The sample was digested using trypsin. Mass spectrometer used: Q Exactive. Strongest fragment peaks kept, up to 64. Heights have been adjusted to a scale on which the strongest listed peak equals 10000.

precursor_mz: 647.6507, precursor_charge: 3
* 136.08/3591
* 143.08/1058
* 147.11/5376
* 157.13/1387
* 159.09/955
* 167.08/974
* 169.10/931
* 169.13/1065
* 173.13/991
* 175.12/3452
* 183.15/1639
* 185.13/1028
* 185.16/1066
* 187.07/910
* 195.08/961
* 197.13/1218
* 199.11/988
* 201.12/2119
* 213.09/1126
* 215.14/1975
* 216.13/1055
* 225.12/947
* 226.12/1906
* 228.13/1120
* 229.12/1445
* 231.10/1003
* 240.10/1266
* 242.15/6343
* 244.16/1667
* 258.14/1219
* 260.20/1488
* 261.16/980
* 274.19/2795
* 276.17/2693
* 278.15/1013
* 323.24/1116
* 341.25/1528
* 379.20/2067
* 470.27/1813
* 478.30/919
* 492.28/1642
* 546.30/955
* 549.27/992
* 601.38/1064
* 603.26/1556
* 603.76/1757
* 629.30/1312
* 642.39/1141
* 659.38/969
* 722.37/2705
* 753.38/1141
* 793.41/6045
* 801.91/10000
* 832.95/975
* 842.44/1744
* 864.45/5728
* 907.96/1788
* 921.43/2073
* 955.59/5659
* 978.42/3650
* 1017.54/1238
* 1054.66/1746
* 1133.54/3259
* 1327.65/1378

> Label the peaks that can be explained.
147.11 → y1
199.11 → b2-NH3
216.13 → b2
242.15 → internal VAA
278.15 → y2
379.20 → y3
492.28 → y4
549.27 → b5
722.37 → y6
793.41 → y7
864.45 → y8
978.42 → b10

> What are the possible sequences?
* SKADFGSNGNVAATEITMK, probability 99%

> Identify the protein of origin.
Plakophilin 1b (PKP1, A0A671YUV4), residues 259 to 277.

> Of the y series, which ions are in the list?
y1, y2, y3, y4, y6, y7 and y8.